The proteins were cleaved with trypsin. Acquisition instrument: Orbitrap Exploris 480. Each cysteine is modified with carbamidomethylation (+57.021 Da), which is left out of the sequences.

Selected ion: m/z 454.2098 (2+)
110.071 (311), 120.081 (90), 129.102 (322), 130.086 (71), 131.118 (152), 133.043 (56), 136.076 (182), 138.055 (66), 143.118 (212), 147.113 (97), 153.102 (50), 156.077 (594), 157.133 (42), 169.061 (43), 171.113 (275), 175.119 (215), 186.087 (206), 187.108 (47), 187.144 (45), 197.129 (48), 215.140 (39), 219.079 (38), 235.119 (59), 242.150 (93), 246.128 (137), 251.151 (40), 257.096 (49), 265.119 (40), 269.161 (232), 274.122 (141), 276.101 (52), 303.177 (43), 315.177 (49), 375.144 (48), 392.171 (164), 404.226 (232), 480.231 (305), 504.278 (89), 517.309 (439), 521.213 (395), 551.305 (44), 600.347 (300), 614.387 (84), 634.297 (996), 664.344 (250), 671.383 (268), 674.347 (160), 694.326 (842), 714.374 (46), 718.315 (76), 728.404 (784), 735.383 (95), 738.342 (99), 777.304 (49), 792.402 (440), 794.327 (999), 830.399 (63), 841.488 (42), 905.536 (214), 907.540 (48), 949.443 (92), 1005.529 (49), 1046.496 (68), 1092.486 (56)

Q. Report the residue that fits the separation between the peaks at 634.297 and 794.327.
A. That is a gap of 160.030, so it matches cysteine (C) with carbamidomethylation (residue mass 160.031).

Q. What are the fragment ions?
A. {"175.119": "y1", "392.171": "y3", "521.213": "y4", "634.297": "y5", "794.327": "y6", "274.122": "b2", "375.144": "y3-NH3", "777.304": "y6-NH3", "246.128": "a2", "133.043": "Imm-C(cam)"}

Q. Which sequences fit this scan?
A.
* ICLECGR (0.99)